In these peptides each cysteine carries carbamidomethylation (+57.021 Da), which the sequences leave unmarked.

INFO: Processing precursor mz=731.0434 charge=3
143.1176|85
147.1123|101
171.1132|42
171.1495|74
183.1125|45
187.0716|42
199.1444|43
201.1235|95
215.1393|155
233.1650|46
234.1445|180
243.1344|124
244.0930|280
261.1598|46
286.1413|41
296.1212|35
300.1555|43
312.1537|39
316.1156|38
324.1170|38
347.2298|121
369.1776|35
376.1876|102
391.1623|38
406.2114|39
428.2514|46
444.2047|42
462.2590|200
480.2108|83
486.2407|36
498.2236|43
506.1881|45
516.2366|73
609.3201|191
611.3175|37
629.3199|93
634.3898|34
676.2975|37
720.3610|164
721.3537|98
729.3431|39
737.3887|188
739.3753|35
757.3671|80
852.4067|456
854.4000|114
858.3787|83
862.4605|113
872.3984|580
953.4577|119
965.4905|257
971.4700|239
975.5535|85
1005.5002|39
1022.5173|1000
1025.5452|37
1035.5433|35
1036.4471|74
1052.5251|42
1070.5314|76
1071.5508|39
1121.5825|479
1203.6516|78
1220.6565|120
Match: IEGESLGADVVVGLDQFDLSK [more likely than not, 70%] / IEGESLGADVVVGLDQFDISK [less likely, 25%]
The I/L forms fit the peaks equally well.
Precursor neutral mass: 2190.108 Da
Peak annotations under the best match:
143.1176|85 (LG-CO internal)
147.1123|101 (y1)
171.1132|42 (LG internal)
171.1495|74 (VV-CO internal)
183.1125|45 (SL-H2O internal)
187.0716|42 (EG internal)
199.1444|43 (VV internal)
201.1235|95 (SL internal)
215.1393|155 (a2)
233.1650|46 (unassigned)
234.1445|180 (y2)
243.1344|124 (b2)
244.0930|280 (DQ internal)
261.1598|46 (unassigned)
286.1413|41 (ADV internal)
296.1212|35 (unassigned)
300.1555|43 (b3)
312.1537|39 (unassigned)
316.1156|38 (EGE internal)
324.1170|38 (unassigned)
347.2298|121 (y3)
369.1776|35 (unassigned)
376.1876|102 (FDL internal)
391.1623|38 (DQF internal)
406.2114|39 (unassigned)
428.2514|46 (unassigned)
444.2047|42 (unassigned)
462.2590|200 (y4)
480.2108|83 (unassigned)
486.2407|36 (unassigned)
498.2236|43 (b5-H2O)
506.1881|45 (DQFD internal)
516.2366|73 (b5)
609.3201|191 (y5)
611.3175|37 (unassigned)
629.3199|93 (b6)
634.3898|34 (unassigned)
676.2975|37 (unassigned)
720.3610|164 (y6-NH3)
721.3537|98 (unassigned)
729.3431|39 (unassigned)
737.3887|188 (y6)
739.3753|35 (b8-H2O)
757.3671|80 (b8)
852.4067|456 (y7)
854.4000|114 (b9-H2O)
858.3787|83 (unassigned)
862.4605|113 (unassigned)
872.3984|580 (b9)
953.4577|119 (b10-H2O)
965.4905|257 (y8)
971.4700|239 (b10)
975.5535|85 (unassigned)
1005.5002|39 (y9-NH3)
1022.5173|1000 (y9)
1025.5452|37 (unassigned)
1035.5433|35 (unassigned)
1036.4471|74 (unassigned)
1052.5251|42 (b11-H2O)
1070.5314|76 (b11)
1071.5508|39 (unassigned)
1121.5825|479 (y10)
1203.6516|78 (unassigned)
1220.6565|120 (y11)

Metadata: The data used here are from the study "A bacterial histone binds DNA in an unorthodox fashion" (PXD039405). Experimental condition: organism: Bdellovibrio bacteriovorus; material: cells; extract: whole cell extract; method: Q Exactive, HCD, 120 min gradient. Protein cleavage by trypsin. MS/MS fragmentation: HCD.